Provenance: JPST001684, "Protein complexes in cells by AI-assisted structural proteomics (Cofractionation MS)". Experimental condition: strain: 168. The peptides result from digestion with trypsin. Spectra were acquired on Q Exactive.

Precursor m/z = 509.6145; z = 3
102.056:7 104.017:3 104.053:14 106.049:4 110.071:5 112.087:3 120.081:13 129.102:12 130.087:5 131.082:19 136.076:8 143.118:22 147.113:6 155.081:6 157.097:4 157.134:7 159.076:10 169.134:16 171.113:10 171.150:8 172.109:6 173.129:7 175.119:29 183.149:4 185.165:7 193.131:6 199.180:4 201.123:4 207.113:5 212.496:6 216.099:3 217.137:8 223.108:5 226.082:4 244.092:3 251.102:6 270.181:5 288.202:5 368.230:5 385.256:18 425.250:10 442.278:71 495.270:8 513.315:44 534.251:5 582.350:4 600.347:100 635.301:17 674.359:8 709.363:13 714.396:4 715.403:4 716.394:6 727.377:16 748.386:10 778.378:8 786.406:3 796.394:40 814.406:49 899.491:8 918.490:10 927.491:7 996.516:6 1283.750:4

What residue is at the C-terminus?
Arginine [R].

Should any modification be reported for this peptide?
Yes, modified as follows: deamidation on N6.

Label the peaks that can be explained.
y1 +R 175.12 | y2 +I 288.20 | y3 +P 385.26 | y3 2+ 193.13 | y4 +G 442.28 | y5 +A 513.32 | y6 +S 600.35 | y12 1283.75 | b2 +EN 244.09 | b6 727.38 | b7 +S 814.41 | b8 +I 927.49 | y3-NH3 368.23 | y4-NH3 425.25 | b2-H2O 226.08 | b4-H2O 495.27 | b6-H2O 709.36 | b7-H2O 796.39 | b9-H2O 996.52 | a1 102.06 | a2 216.10 | a7 786.41 | a8 899.49 | int SA-CO 131.08 | int GP 155.08 | int SA 159.08 | int SI-CO 173.13 | int SI 201.12 | immonium R-NH3 112.09

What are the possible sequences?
{"ENIRVN[Deamidated]SISAGPIR": 0.98}

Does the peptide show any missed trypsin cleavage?
Uncut after R4; total 1.

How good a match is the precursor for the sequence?
Referenced to the computed m/z of 509.6144, the error is +0.3 ppm.